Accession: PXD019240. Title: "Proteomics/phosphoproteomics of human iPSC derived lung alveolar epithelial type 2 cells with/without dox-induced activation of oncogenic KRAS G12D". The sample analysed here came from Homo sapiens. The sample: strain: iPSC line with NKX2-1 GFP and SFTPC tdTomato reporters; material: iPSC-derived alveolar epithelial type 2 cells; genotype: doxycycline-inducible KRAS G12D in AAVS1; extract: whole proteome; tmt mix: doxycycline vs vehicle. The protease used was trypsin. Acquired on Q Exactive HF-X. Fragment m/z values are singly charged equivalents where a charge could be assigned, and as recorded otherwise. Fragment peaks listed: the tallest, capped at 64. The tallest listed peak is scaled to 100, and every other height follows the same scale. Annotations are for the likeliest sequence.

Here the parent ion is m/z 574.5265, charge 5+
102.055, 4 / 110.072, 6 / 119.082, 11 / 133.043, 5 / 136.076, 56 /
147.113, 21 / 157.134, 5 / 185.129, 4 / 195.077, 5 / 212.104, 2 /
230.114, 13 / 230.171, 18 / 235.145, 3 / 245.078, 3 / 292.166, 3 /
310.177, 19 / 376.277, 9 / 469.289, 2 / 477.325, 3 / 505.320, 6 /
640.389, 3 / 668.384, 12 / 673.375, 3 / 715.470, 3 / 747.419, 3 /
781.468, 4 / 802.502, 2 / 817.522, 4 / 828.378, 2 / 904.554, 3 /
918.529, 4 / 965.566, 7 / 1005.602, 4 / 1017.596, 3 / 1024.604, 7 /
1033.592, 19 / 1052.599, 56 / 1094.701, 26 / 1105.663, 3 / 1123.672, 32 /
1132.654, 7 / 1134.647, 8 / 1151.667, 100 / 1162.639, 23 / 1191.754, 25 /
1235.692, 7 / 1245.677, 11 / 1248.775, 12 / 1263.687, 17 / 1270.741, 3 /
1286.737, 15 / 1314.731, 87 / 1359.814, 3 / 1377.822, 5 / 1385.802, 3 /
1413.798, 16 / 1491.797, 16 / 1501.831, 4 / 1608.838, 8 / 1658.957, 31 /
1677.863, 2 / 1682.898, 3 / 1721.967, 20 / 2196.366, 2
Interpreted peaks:
| m/z | ion |
|---|---|
| 102.055 | imm E |
| 136.076 | imm Y |
| 230.171 | intact tag |
| 376.277 | y1+ |
| 477.325 | y2+ |
| 640.389 | y3+ |
| 817.522 | b3+ |
| 904.554 | b4+ |
| 1005.602 | a5+ |
| 1033.592 | b5+ |
| 1094.701 | y5+ |
| 1134.647 | a6+ |
| 1162.639 | b6+ |
| 1191.754 | y6+ |
| 1235.692 | a7+ |
| 1245.677 | b7-H2O+ |
| 1248.775 | y7+ |
| 1263.687 | b7+ |
| 1359.814 | y8-H2O+ |
| 1377.822 | y8+ |
| 1491.797 | b9+ |
| 1677.863 | b11+ |
Proposed peptide: [TMT6plex]-ETK[TMT6plex]SEETLDEGPPK[TMT6plex]YTK[TMT6plex] (prob. 99%)
Molecular formula: C116[13C]16H214N24[15N]4O41
Calculated mass: 2867.5939 Da
Error: +0.8 ppm
Matched intensity: 34%
Source protein: Peptidyl-prolyl cis-trans isomerase FKBP3 (FKBP3, Q00688)
Measured neutral mass: 2867.596 Da
Order taken from the database: E1-K3, L8-D9, P13-K14